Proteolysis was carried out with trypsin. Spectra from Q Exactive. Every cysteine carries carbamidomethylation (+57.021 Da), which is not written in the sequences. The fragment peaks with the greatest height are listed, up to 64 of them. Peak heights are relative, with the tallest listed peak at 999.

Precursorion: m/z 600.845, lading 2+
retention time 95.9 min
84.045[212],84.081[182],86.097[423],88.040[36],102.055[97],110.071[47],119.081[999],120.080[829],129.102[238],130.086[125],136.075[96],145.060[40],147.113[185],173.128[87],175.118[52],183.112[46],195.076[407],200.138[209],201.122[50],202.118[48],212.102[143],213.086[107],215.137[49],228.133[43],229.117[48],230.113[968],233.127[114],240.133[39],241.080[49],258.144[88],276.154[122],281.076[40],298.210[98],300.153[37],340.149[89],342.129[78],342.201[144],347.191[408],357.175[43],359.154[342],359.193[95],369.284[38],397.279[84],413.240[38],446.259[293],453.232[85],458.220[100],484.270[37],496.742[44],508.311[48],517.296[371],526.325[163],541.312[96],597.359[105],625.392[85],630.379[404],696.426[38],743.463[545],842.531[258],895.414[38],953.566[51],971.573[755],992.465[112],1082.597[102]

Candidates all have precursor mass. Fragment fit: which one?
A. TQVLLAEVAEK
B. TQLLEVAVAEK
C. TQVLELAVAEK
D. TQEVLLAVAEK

TQEVLLAVAEK, listed as D. Matched b and y ions stand at 6 for A, 7 for B, 8 for C and 12 for D.

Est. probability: 0.99
Assignments: y(1) (147.11) | y(2) (276.15) | y(3) (347.19) | y(4) (446.26) | y(5) (517.30) | y(6) (630.38) | y(7) (743.46) | y(8) (842.53) | y(9) (971.57) | b(2) (230.11) | b(3) (359.15) | b(4) (458.22) | y(1)-H2O (129.10) | y(1)-NH3 (130.09) | y(2)-H2O (258.14) | y(9)-H2O (953.57) | y(10)-NH3 (1082.60) | y(10)-H2O++ (541.31) | b(2)-H2O (212.10) | b(2)-NH3 (213.09) | b(3)-NH3 (342.13) | a(2) (202.12) | int(EV-CO) (201.12) | int(EV) (229.12) | int(LLA) (298.21) | int(VAE) (300.15) | int(EVL) (342.20) | int(QEV) (357.18) | int(VLLA) (397.28) | E-H2O immonium (84.05) | K-NH3 immonium (84.08) | L/I immonium (86.10) | E immonium (102.06)